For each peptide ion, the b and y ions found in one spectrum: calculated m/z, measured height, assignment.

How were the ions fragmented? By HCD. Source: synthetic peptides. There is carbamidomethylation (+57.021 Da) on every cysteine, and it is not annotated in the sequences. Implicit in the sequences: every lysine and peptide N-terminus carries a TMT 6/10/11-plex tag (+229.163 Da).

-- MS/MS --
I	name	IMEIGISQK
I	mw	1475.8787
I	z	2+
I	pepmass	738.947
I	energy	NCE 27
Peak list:
  343.254 | 100 (b1+)
  376.276 | 38 (y1+)
  474.295 | 36 (b2+)
  504.334 | 20 (y2+)
  591.366 | 56 (y3+)
  603.337 | 72 (b3+)
  704.450 | 20 (y4+)
  716.421 | 70 (b4+)
  761.472 | 86 (y5+)
  773.443 | 23 (b5+)
  874.556 | 37 (y6+)
  886.527 | 28 (b6+)
  973.559 | 9 (b7+)
  1003.599 | 19 (y7+)
  1101.618 | 7 (b8+)
  1134.639 | 35 (y8+)

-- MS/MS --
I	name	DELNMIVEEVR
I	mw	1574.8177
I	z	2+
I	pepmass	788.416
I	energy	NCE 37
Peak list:
  175.119 | 61 (y1+)
  274.187 | 100 (y2+)
  345.197 | 45 (b1+)
  403.230 | 28 (y3+)
  474.240 | 48 (b2+)
  532.273 | 10 (y4+)
  587.324 | 24 (b3+)
  631.341 | 11 (y5+)
  701.367 | 65 (b4+)
  744.425 | 16 (y6+)
  832.407 | 92 (b5+)
  875.466 | 13 (y7+)
  945.491 | 63 (b6+)
  989.508 | 24 (y8+)
  1044.560 | 30 (b7+)
  1102.593 | 30 (y9+)
  1173.602 | 28 (b8+)
  1231.635 | 34 (y10+)
  1302.645 | 28 (b9+)
  1401.713 | 11 (b10+)

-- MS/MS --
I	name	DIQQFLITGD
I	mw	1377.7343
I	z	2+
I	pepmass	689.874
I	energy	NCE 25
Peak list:
  134.045 | 5 (y1+)
  191.066 | 15 (y2+)
  292.114 | 100 (y3+)
  345.197 | 2 (b1+)
  405.198 | 26 (y4+)
  458.281 | 5 (b2+)
  518.282 | 6 (y5+)
  586.340 | 23 (b3+)
  665.350 | 2 (y6+)
  714.398 | 55 (b4+)
  861.467 | 76 (b5+)
  974.551 | 97 (b6+)
  1087.635 | 58 (b7+)

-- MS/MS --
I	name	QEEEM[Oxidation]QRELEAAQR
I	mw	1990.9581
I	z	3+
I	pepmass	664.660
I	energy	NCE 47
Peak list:
  175.119 | 100 (y1+)
  303.178 | 12 (y2+)
  358.229 | 45 (b1+)
  374.215 | 12 (y3+)
  445.252 | 54 (y4+)
  486.765 | 4 (y8++)
  487.271 | 59 (b2+)
  550.794 | 8 (y9++)
  574.294 | 31 (y5+)
  616.314 | 54 (b3+)
  687.378 | 30 (y6+)
  745.357 | 42 (b4+)
  816.421 | 26 (y7+)
  845.401 | 5 (b12++)

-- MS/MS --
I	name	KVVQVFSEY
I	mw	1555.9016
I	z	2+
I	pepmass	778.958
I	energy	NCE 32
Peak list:
  182.081 | 5 (y1+)
  311.124 | 2 (y2+)
  398.156 | 3 (y3+)
  457.315 | 100 (b4++)
  506.850 | 93 (b5++)
  545.224 | 2 (y4+)
  580.384 | 69 (b6++)
  587.428 | 10 (b1+)
  623.900 | 54 (b7++)
  686.497 | 11 (b2+)
  688.421 | 43 (b8++)
  785.565 | 16 (b3+)
  913.624 | 31 (b4+)
  1012.692 | 22 (b5+)
  1159.760 | 11 (b6+)
  1246.792 | 4 (b7+)
  1375.835 | 1 (b8+)

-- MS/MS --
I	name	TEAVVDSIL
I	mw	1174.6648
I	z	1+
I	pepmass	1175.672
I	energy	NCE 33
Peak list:
  331.218 | 12 (b1+)
  460.260 | 36 (b2+)
  531.298 | 73 (b3+)
  630.366 | 100 (b4+)
  729.434 | 46 (b5+)
  844.461 | 92 (b6+)
  931.493 | 51 (b7+)
  1044.578 | 16 (b8+)

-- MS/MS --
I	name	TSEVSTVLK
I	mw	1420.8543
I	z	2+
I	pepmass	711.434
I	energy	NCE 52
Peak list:
  331.218 | 48 (b1+)
  376.276 | 39 (y1+)
  418.250 | 39 (b2+)
  489.360 | 19 (y2+)
  547.292 | 100 (b3+)
  588.428 | 5 (y3+)
  646.361 | 27 (b4+)
  689.476 | 3 (y4+)
  733.393 | 24 (b5+)
  776.508 | 4 (y5+)
  834.441 | 7 (b6+)

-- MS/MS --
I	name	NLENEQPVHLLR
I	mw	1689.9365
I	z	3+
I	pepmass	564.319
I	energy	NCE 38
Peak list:
  175.119 | 20 (y1+)
  269.677 | 29 (y4++)
  288.203 | 11 (y2+)
  319.211 | 4 (y5++)
  344.213 | 33 (b1+)
  367.737 | 14 (y6++)
  401.287 | 22 (y3+)
  457.297 | 59 (b2+)
  538.346 | 49 (y4+)
  553.309 | 2 (y9++)
  586.340 | 65 (b3+)
  637.414 | 17 (y5+)
  645.836 | 1 (b9++)
  700.383 | 54 (b4+)
  702.378 | 2 (b10++)
  734.467 | 100 (y6+)
  829.425 | 33 (b5+)
  862.526 | 5 (y7+)
  957.484 | 12 (b6+)
  991.568 | 2 (y8+)

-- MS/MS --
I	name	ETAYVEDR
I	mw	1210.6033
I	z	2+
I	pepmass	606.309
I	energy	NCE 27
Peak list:
  175.119 | 100 (y1+)
  290.146 | 100 (y2+)
  359.213 | 16 (b1+)
  419.188 | 2 (y3+)
  460.260 | 3 (b2+)
  518.257 | 2 (y4+)
  531.298 | 9 (b3+)
  681.320 | 4 (y5+)
  694.361 | 14 (b4+)
  752.357 | 3 (y6+)
  793.429 | 15 (b5+)
  922.472 | 42 (b6+)
  1037.499 | 37 (b7+)

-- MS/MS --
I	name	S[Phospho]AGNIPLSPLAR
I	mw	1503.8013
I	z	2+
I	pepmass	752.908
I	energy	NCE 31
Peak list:
  175.119 | 100 (y1+)
  246.156 | 12 (y2+)
  377.235 | 3 (y7++)
  397.169 | 43 (b1+)
  456.293 | 50 (y4+)
  468.206 | 5 (b2+)
  525.227 | 7 (b3+)
  543.325 | 26 (y5+)
  639.270 | 41 (b4+)
  656.409 | 7 (y6+)
  866.546 | 28 (y8+)
  962.491 | 5 (b7+)
  980.589 | 14 (y9+)
  1037.610 | 27 (y10+)
  1108.647 | 43 (y11+)
  1330.697 | 3 (b11+)

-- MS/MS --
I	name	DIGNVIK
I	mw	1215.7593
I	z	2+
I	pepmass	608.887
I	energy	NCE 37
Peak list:
  345.197 | 94 (b1+)
  376.276 | 100 (y1+)
  458.281 | 27 (b2+)
  489.360 | 45 (y2+)
  515.303 | 14 (b3+)
  588.428 | 16 (y3+)
  629.346 | 36 (b4+)
  702.471 | 10 (y4+)
  728.414 | 62 (b5+)
  759.493 | 47 (y5+)
  841.498 | 44 (b6+)
  872.577 | 35 (y6+)